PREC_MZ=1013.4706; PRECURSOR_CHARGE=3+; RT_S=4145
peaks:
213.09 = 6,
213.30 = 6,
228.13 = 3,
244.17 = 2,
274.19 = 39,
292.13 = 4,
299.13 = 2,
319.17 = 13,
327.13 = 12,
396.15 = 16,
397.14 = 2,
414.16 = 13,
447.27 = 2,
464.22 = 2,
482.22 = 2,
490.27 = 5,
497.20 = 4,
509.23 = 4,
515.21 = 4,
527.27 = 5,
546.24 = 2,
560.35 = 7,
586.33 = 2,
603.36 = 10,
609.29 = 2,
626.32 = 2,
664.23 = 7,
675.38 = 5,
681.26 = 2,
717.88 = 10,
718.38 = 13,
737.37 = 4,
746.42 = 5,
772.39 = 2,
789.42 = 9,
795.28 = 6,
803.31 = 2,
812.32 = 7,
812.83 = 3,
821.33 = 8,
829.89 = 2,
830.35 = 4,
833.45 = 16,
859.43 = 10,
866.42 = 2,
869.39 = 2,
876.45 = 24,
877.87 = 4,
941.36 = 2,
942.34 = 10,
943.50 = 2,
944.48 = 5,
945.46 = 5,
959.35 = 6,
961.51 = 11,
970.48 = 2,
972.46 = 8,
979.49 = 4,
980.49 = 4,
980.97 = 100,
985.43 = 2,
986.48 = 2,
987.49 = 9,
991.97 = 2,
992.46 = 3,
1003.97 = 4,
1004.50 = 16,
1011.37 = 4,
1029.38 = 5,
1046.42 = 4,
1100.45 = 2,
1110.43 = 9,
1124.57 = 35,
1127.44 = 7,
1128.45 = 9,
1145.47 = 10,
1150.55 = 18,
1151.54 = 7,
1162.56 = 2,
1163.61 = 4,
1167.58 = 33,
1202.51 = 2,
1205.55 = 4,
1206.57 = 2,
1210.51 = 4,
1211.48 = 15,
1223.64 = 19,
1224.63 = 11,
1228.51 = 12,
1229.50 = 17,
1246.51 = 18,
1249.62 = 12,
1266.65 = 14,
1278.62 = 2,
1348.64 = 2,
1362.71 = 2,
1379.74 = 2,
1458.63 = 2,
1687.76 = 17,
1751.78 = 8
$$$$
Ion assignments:
* 319.17 = y3
* 490.27 = y4
* 603.36 = y5
* 718.38 = y6
* 789.42 = y7
* 876.45 = y8
* 1004.50 = y9
* 1167.58 = y10
* 1266.65 = y11
* 1379.74 = y12
* 681.26 = b7
* 959.35 = b9
* 1046.42 = b10
* 1145.47 = b11
* 1246.51 = b12
* 830.35 = b16++
* 586.33 = y5-NH3
* 772.39 = y7-NH3
* 859.43 = y8-NH3
* 986.48 = y9-H2O
* 987.49 = y9-NH3
* 1150.55 = y10-NH3
* 1249.62 = y11-NH3
* 1362.71 = y12-NH3
* 397.14 = b5-H2O
* 664.23 = b7-NH3
* 795.28 = b8-NH3
* 941.36 = b9-H2O
* 942.34 = b9-NH3
* 1029.38 = b10-NH3
* 1127.44 = b11-H2O
* 1128.45 = b11-NH3
* 1228.51 = b12-H2O
* 1229.50 = b12-NH3
* 821.33 = b16-H2O++
* 877.87 = b17-H2O++
* 327.13 = internal PDN
* 414.16 = internal PDNS
* 626.32 = internal PDNSLV
Peptide candidates: {"QDGGGEHMFSVTPDNSLVYQSADLK[Carbamyl]GSR": "90%"}
PTMs: carbamylation on K25
Formula: C127H196N38O47S
Calculated monoisotopic mass: 3037.3836 Da
Mass error: +2.1 ppm
Explained intensity: 43%
Bond coverage: 15 of 27
Stretches of unproven order: Q1-H7, M8-F9, P13-S16, G26-R28

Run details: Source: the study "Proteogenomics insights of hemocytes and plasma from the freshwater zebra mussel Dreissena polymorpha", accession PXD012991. Sample from Dreissena polymorpha. The peptides come from proteins digested with trypsin. Spectrometer: Q Exactive.